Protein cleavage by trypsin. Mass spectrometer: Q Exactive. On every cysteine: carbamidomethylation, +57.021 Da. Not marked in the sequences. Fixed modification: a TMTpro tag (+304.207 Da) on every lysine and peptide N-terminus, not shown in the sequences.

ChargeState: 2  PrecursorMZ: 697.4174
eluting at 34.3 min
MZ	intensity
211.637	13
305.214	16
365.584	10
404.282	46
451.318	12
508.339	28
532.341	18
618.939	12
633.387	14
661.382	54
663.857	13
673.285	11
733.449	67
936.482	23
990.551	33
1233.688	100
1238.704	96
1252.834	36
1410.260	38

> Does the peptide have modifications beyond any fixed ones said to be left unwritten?
No.

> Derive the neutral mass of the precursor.
1392.820 Da, from (m/z − 1.00728) × 2.

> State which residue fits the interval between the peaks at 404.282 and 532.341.
The gap is 128.059, which matches glutamine (Q), residue mass 128.059.

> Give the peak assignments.
intact tag: 305.214
b1: 404.282
y1: 451.318
y2: 508.339
b2: 532.341
a3: 633.387
b3: 661.382
y4: 733.449
y6: 990.551

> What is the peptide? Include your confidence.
{"VQEPQGK": "very strong, 98%"}

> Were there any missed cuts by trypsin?
No missed sites.

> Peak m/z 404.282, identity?
m/z 404.282 is identified as b1, representing the first residue (V), charge 1+.